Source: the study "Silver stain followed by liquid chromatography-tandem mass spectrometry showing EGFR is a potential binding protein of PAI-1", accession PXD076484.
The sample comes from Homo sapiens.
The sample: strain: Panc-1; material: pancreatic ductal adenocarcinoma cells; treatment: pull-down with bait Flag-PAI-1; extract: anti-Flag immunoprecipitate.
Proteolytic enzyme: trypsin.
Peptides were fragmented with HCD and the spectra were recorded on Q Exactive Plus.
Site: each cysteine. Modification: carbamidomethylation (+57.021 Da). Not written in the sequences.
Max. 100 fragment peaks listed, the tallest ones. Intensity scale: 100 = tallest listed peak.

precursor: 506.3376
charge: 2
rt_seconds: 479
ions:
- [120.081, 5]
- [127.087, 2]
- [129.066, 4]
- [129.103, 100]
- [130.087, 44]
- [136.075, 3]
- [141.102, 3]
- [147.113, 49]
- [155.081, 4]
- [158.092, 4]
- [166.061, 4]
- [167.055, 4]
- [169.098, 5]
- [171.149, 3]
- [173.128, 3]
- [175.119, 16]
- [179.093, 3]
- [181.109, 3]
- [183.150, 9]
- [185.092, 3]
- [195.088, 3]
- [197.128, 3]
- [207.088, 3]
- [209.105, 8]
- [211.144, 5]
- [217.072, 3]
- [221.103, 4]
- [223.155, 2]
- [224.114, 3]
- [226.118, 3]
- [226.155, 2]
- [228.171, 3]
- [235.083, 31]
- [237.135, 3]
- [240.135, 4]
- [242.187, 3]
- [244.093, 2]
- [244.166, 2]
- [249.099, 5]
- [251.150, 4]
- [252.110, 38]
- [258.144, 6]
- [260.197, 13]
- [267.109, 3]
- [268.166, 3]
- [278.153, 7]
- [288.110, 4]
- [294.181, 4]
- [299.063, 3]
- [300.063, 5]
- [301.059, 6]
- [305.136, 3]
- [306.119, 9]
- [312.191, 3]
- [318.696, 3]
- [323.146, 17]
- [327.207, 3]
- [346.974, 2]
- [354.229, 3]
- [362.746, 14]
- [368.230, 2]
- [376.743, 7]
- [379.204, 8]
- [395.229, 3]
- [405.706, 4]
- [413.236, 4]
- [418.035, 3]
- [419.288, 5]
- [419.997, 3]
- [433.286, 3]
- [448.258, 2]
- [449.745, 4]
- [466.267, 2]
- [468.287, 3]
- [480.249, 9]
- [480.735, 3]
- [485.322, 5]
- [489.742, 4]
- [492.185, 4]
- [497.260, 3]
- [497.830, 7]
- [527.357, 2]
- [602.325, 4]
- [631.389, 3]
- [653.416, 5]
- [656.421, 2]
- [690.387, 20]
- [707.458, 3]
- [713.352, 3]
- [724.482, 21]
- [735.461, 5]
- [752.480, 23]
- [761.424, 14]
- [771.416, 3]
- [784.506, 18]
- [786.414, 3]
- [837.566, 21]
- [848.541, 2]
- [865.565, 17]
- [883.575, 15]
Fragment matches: 147.113 -> y1 +K | 260.197 -> y2 +L | 527.357 -> y5 +PAV | 784.506 -> y7 +TR | 883.575 -> y8 +V | 228.171 -> b2 +KV | 485.322 -> b4 +TR | 653.416 -> b6 +PA | 327.207 -> b6^2 | 752.480 -> b7 +V | 376.743 -> b7^2 | 865.565 -> b8 +L | 433.286 -> b8^2 | 129.103 -> y1-H2O | 130.087 -> y1-NH3 | 242.187 -> y2-H2O | 211.144 -> b2-NH3 | 312.191 -> b3-NH3 | 318.696 -> b6-NH3^2 | 735.461 -> b7-NH3 | 368.230 -> b7-NH3^2 | 848.541 -> b8-NH3 | 724.482 -> a7 | 837.566 -> a8 | 497.830 -> parent-NH3^2 | 268.166 -> PAV internal
Peptide call: KVTRPAVLK
Probability: 99%
Mods: none | Monoisotopic mass: 1010.6600 Da | Matched intensity: 48% | Cleavages seen: 6 of 8 | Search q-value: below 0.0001 | Source protein: Rho guanine nucleotide exchange factor 2 (ARHGEF2, Q92974) | Organism: Homo sapiens | Precursor neutral mass: 1010.661 Da | Stretches of unproven order: T3-R4, P5-A6
Likely interfering peptide: NHAPITTMK, 2+, precursor 506.77. Ions: 252.110 -> b2 | 278.153 -> y2 | 323.146 -> b3 | 379.204 -> y3 | 480.249 -> y4 | 690.387 -> y6 | 761.424 -> y7